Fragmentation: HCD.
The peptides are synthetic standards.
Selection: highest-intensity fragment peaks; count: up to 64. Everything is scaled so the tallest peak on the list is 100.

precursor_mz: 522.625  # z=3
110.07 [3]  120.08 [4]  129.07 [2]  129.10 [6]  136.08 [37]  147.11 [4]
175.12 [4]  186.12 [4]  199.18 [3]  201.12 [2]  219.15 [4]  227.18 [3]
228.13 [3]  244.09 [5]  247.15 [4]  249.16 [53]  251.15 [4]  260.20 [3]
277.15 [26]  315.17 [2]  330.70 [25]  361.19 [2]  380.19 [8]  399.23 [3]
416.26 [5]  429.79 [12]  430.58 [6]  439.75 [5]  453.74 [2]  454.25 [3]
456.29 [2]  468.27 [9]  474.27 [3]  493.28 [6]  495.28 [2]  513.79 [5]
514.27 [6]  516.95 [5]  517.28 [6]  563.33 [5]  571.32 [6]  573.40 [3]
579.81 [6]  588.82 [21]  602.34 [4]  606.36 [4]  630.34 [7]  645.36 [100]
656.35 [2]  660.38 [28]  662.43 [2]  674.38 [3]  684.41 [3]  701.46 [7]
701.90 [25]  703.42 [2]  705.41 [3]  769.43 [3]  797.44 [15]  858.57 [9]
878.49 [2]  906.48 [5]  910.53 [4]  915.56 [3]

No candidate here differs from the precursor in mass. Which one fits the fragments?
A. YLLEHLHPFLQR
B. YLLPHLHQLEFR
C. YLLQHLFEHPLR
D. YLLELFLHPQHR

Candidate A, YLLEHLHPFLQR.

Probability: 99%
Assigned peaks: 110.07 = immonium H | 120.08 = immonium F | 136.08 = immonium Y | 175.12 = y1 | 199.18 = internal LL-CO | 227.18 = internal LL | 249.16 = a2 | 251.15 = internal HL | 277.15 = b2 | 330.70 = y5++ | 380.19 = internal LEH | 399.23 = y6++ | 416.26 = y3 | 430.58 = y10+++ | 453.74 = b7++ | 454.25 = b7++ 13C | 468.27 = y11+++ | 493.28 = internal LLEH | 516.95 = precursor-NH3+++ | 517.28 = precursor-NH3+++ 13C | 563.33 = y4 | 579.81 = y9-H2O++ | 588.82 = y9++ | 645.36 = y10++ | 656.35 = b5 | 660.38 = y5 | 701.90 = y11++ | 769.43 = b6 | 797.44 = y6 | 878.49 = a7 | 906.48 = b7 | 910.53 = y7